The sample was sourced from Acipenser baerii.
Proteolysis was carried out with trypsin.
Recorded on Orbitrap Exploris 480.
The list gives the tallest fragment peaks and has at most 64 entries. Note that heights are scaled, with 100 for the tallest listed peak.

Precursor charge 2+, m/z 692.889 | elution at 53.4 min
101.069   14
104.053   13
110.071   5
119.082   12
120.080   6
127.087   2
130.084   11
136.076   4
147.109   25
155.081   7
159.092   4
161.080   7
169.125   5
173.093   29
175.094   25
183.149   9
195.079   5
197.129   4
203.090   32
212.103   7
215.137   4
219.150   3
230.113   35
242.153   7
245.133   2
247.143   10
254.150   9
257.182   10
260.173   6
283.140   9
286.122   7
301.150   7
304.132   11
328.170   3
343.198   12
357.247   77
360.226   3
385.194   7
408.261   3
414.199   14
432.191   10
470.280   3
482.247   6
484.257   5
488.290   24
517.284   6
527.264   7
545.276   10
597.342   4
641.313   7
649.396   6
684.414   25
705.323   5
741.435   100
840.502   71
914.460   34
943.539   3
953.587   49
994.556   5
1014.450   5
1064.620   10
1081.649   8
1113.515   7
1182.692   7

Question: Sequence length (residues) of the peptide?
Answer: Residue count: 13.

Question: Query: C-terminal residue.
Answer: Lysine, written K.

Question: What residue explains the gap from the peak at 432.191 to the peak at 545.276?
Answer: A residue mass of 113.084, that of leucine or isoleucine (L/I), matches the observed gap of 113.085.

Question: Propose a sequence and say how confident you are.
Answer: MATQLVGPVMPIK, probability 0.99

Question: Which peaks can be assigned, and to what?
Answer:
- y7, 741.435
- y3, 357.247
- y8, 840.502
- y9, 953.587
- int(TQ), 230.113
- int(AT), 173.093
- y6, 684.414
- y4, 488.290
- M immonium, 104.053
- int(TQL), 343.198
- y1-NH3, 130.084
- b3, 304.132
- b5, 545.276
- y10-NH3, 1064.620
- b4, 432.191
- int(ATQ-H2O), 283.140
- int(VGP), 254.150
- y10, 1081.649
- b3-H2O, 286.122
- int(ATQ), 301.150
- int(GP), 155.081
- y11, 1182.692
- b5-H2O, 527.264
- int(TQ-H2O), 212.103
- int(GPVM), 385.194
- a5, 517.284
- int(PV), 197.129
- y4-H2O, 470.280
- int(PVM), 328.170
- int(GP-CO), 127.087

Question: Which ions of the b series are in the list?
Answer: b3, b4 and b5.